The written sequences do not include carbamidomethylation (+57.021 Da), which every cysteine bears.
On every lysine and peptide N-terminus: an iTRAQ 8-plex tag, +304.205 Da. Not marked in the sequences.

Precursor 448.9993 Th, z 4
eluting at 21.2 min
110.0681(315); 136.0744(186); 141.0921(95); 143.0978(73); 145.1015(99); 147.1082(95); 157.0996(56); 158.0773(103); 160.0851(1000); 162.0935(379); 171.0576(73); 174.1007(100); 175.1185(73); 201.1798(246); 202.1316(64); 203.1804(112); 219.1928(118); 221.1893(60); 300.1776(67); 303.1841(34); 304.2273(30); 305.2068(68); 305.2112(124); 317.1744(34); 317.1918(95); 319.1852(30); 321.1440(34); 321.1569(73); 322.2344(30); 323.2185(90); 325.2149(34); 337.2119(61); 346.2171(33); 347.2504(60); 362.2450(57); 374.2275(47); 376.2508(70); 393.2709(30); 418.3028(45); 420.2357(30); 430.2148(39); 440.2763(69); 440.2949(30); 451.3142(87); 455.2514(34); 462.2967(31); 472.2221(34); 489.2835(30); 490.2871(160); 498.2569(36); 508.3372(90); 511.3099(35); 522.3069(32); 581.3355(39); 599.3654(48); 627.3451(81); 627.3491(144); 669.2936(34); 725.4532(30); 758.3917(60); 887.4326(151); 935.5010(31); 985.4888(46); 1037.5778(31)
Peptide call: ANHMEVLDAGK (probable, 90%)
Mods: only the fixed ones; Precursor mass error: -4.6 ppm; Intensity explained: 17%; Cleavages seen: 7 of 10; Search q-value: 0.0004; Taxon: Mus musculus; Precursor neutral mass: 1791.968 Da
Assignments: y1 (451.3142), y2 (508.3372), b1 (376.2508), b2 (490.2871), b3 (627.3491), b4 (758.3917), b5 (887.4326), a2 (462.2967), a3 (599.3654), cleaved tag (305.2112)

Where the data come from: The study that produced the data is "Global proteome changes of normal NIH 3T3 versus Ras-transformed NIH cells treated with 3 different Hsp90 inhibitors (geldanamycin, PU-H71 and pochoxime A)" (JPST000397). This sample is of Mus musculus origin. Sample details: material: cultured fibroblast cells; time: 24 h treatment; medium: DMEM with 10% fetal bovine serum; mixed in run: normal NIH-3T3 and Ras-transformed NIH-3T3 cells treated with vehicle (DMSO), geldanamycin, PU-H71 or pochoxime A. Protease used: trypsin. MS/MS acquired on TripleTOF 5600.